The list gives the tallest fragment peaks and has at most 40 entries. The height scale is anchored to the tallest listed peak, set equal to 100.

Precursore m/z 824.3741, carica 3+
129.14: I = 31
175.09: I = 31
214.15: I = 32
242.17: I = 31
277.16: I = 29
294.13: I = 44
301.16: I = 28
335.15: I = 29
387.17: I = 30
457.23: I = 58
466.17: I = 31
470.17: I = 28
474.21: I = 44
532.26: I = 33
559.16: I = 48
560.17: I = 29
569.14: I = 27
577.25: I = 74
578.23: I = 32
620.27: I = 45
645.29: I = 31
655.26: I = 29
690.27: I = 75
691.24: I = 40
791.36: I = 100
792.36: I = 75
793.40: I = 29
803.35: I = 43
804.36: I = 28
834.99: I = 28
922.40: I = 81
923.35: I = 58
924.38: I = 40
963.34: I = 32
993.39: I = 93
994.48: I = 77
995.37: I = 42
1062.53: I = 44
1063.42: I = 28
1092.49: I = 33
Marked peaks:
y6: 791.36
y8: 993.39
y7: 922.40
b6 or b13(2+): 690.27
b5: 577.25
y7 iso1: 923.35
y3: 457.23
b5-18: 559.16
y4: 620.27
y2: 294.13
b7: 803.35
y9: 1092.49
b5 iso1: 578.23
y1-18: 129.14
b2 or y2-17: 277.16
b12(2+): 655.26
b7 iso1: 804.36
y15(2+): 834.99
Likeliest peptide: FENADIITDSDSAVAMGNYYFK
Conf.: 0.99
PTMs: none
Elemental formula: C110H159N25O38S
Calculated mass: 2470.0999 Da
Matched intensity: 53%
Cleavages seen: 10 of 21
Species: Trichodesmium erythraeum

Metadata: Sampled organism(s): Trichodesmium erythraeum IMS101. Recorded for this sample: strain: IMS101. Digestion enzyme: trypsin. MS instrument: Orbitrap Fusion. The fragment scans are low resolution (about ±0.5 m/z).